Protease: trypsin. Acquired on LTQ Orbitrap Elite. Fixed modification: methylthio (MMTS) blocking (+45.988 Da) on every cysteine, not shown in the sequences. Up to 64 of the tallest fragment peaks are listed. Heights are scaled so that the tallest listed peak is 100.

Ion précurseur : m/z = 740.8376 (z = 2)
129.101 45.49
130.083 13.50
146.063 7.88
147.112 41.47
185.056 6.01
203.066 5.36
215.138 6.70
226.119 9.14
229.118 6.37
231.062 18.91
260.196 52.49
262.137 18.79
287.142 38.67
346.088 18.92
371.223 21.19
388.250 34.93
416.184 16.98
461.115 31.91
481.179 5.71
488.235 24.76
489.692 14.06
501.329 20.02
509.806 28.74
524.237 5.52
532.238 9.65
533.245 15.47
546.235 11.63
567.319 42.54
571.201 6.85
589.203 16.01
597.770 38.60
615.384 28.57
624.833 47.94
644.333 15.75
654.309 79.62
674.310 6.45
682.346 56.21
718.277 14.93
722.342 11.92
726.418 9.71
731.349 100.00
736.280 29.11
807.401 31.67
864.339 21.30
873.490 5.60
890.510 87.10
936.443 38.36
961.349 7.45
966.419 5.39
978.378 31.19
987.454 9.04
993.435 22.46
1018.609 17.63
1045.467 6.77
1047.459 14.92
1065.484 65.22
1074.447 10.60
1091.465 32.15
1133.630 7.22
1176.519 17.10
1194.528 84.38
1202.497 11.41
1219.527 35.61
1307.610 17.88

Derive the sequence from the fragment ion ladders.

The precursor ion (m/z 740.8376, charge 2+) has a neutral mass of 1479.661 Da.

The y ions, taken from the C-terminus, build up from water plus a proton (19.018):
y1 147.112: +128.094 = K
y2 262.137: +115.025 = D
y4 488.235: +226.098 = perhaps E + P (order unknown)
y5 644.333: +156.098 = R
y6 807.401: +163.068 = Y
y7 936.443: +129.042 = E
y8 1065.484: +129.041 = E
y9 1194.528: +129.044 = E
y10 1307.610: +113.082 = L/I
MH+ - last y ion: 173.06 = M with the terminal +42.01

b ions: N-terminus first, starting mass one proton (1.007):
b ion 287.142: +286.135 = a gap that this step does not resolve
b ion 416.184: +129.042 = E
b ion 993.435: +577.251 = a gap that this step does not resolve
b ion 1219.527: +226.092 = perhaps E + P (order unknown)
MH+ - H2O - last b ion: 243.13 = perhaps D + K, or R + S (order unknown)

Partial sequence: (ac)-MLEEEYR[gap 226.092]DK. I and L are not distinguished.

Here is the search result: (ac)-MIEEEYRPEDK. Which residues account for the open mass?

226.092 Da is PE, whose residues add up to 226.095.
Its calculated mass is 1479.655 Da, and the precursor gives 1479.661.

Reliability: 0.99
Explained peaks:
m/z 147.112: y1
m/z 262.137: y2
m/z 488.235: y4
m/z 644.333: y5
m/z 807.401: y6
m/z 936.443: y7
m/z 1065.484: y8
m/z 533.245: y8^2+
m/z 1194.528: y9
m/z 597.770: y9^2+
m/z 1307.610: y10
m/z 654.309: y10^2+
m/z 287.142: b2
m/z 416.184: b3
m/z 993.435: b7
m/z 1219.527: b9
m/z 129.101: y1-H2O
m/z 524.237: y8-H2O^2+
m/z 1176.519: y9-H2O
m/z 1202.497: b9-NH3
m/z 146.063: a1